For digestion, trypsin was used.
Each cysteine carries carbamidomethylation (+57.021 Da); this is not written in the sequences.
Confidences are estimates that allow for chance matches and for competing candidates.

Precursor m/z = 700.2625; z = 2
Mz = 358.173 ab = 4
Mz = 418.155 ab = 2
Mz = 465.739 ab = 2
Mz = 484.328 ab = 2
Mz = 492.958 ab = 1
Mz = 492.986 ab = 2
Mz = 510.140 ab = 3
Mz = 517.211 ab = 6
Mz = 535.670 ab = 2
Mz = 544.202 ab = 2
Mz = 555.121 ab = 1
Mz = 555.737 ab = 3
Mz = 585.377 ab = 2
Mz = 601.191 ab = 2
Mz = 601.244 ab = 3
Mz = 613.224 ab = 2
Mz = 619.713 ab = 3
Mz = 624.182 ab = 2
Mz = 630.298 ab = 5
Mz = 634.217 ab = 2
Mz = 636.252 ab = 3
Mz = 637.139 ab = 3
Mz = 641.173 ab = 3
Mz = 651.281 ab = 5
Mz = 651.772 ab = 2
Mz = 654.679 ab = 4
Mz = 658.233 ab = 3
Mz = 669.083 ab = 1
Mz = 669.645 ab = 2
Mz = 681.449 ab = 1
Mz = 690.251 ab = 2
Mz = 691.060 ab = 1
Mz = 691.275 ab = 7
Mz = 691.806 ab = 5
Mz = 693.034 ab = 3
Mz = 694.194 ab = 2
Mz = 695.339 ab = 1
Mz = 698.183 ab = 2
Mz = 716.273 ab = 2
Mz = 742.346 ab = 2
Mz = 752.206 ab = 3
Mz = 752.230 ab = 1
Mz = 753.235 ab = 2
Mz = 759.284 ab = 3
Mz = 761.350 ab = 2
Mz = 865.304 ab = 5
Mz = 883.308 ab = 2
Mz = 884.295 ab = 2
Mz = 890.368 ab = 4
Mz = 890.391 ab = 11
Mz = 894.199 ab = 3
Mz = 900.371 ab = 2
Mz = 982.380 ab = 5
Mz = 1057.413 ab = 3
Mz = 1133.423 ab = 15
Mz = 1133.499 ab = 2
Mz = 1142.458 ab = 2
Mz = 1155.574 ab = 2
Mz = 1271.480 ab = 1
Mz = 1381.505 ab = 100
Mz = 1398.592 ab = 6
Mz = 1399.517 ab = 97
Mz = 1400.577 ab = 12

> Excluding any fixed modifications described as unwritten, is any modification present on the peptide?
Yes, it has phosphorylation on Y3 and phosphorylation on Y8.

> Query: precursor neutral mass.
1398.510 Da [(m/z − 1.00728) × 2].

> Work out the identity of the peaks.
418.16 -> y2; 517.21 -> y3; 630.30 -> y4; 890.39 -> y6; 1133.42 -> y7; 510.14 -> b3; 641.17 -> b4; 883.31 -> b6; 982.38 -> b7; 752.21 -> b5-H2O; 865.30 -> b6-H2O; 651.28 -> prec-H3PO4++; 1399.52 -> prec

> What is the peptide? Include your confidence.
EHY[Phospho]MELVY[Phospho]R 0.99

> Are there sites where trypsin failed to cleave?
Zero.

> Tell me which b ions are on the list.
b3, b4, b6 and b7.

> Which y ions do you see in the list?
y2, y3, y4, y6 and y7.